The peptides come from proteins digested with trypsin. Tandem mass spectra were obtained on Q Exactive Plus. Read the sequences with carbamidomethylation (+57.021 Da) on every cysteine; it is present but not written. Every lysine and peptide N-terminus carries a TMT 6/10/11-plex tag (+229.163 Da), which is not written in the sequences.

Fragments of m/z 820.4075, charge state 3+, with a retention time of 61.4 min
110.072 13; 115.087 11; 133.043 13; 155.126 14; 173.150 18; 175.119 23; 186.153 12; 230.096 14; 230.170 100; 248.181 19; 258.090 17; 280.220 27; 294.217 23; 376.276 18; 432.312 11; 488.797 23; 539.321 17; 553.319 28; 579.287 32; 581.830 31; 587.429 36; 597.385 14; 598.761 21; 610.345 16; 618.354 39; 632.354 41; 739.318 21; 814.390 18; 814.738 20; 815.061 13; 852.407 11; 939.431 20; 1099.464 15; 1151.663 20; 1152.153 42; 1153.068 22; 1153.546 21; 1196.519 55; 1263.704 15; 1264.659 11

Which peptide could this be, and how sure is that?
KPYEEGTPCSLCPSGYR
Estimated confidence: very high

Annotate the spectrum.
- imm. C(cam), 133.04
- y1, 175.12
- internal PC-CO, 230.10
- tag ion, 230.17
- internal PC, 258.09
- b1++, 294.22
- b4++, 488.80
- b5++, 553.32
- y5, 579.29
- b6++, 581.83
- b1, 587.43
- y10++, 598.76
- b7++, 632.35
- y6, 739.32
- p-NH3+++, 814.74
- y7, 852.41
- y8, 939.43
- y9, 1099.46
- y10, 1196.52
- b7, 1263.70

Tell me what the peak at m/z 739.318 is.
The ion y6 gives the peak at m/z 739.318; it corresponds to the last 6 residues (CPSGYR), charge 1+.

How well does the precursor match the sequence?
With a calculated m/z of 820.4082, the error comes to -0.8 ppm.